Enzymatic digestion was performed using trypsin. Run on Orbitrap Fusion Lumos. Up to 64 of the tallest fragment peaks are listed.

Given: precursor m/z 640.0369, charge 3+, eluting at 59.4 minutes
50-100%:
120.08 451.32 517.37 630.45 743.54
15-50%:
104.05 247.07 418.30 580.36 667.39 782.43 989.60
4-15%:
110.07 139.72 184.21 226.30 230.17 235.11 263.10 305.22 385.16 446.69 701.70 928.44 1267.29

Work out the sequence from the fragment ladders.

The precursor m/z of 640.0369 at charge 3+ translates to a neutral mass of 1917.089 Da.

For the y series, read from the C-terminus and start from water plus a proton (19.018):
y1 451.32: +432.30 = K(+304.21)
y2 580.36: +129.04 = E
y3 667.39: +87.03 = S
y4 782.43: +115.04 = D
Subtract the last y ion from the whole peptide (MH+): 1135.67 = an open gap

We read the b series from the N-terminus, starting from a proton (1.007):
b1 418.30: +417.29 = L/I with the terminal +304.21
b2 517.37: +99.07 = V
b3 630.45: +113.08 = L/I
b4 743.54: +113.09 = L/I
b6 989.60: +246.06 = possibly D + M

Given the precursor mass, the b ion at 989.60 and the y ion at 782.43 break bonds that are 147.07 apart: F

These steps get as far as (tmtpro)-LVLL(246.06 Da)FDSEK(tmtpro), leaving the gaps open. Any L could be I.

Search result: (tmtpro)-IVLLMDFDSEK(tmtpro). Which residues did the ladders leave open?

The gap of 246.06 is MD, calculated 246.067.
Peptide mass: 1917.078 Da (calculated).

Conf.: near certain, 99%
Peak identities: 451.32 (y1), 580.36 (y2), 667.39 (y3), 782.43 (y4), 418.30 (b1), 517.37 (b2), 630.45 (b3), 743.54 (b4), 989.60 (b6), 235.11 (DF-CO internal), 247.07 (MD internal), 263.10 (DF internal), 104.05 (immonium M), 120.08 (immonium F), 305.22 (intact tag)